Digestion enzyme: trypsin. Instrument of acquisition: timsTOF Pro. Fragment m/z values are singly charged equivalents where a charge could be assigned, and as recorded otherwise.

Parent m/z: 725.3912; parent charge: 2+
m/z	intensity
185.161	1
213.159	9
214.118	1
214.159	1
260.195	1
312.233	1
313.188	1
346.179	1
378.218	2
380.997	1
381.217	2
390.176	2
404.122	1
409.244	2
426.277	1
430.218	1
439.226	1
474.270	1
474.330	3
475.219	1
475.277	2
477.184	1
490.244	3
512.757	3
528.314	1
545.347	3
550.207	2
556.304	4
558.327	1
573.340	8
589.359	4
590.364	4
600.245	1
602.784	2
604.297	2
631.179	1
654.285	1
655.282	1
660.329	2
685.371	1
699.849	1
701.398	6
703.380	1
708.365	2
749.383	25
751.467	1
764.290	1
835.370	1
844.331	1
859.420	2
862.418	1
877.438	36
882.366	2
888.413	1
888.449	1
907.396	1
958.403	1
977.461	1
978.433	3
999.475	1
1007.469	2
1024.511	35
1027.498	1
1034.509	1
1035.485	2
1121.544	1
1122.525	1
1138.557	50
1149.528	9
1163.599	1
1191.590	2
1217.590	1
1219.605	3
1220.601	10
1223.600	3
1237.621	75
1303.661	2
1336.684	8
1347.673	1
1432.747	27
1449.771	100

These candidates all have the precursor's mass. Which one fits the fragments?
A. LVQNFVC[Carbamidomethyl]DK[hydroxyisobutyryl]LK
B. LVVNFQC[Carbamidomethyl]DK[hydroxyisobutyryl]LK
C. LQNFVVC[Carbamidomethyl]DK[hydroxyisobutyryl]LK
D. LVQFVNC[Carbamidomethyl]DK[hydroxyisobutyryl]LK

B. Match counts for b and y ions: 9 for A, 17 for B, 8 for C and 9 for D.

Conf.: 85%
Competing matches: LVVNFQC[Carbamidomethyl]DKLK[hydroxyisobutyryl] [5%]
Annotated peaks (first sequence):
1449.771 precursor
1237.621 y9
1138.557 y8
877.438 y6
1024.511 y7
749.383 y5
1220.601 y9-17
213.159 b2
573.340 b5
1336.684 y10
701.398 b6
556.304 b5-17
589.359 y4
545.347 a5
1219.605 y9-18
512.757 y7^2+
474.330 y3
390.176 NFQ internal
859.420 y6-18
409.244 b4-17
1303.661 b10
1007.469 y7-17
660.329 y10-17^2+
550.207 NFQC[Carbamidomethyl] internal
214.118 VN internal
312.233 b3
426.277 b4
439.226 y6^2+
1121.544 y8-17
313.188 VVN internal
430.218 y6-18^2+
260.195 y2
185.161 a2
404.122 QC[Carbamidomethyl]D internal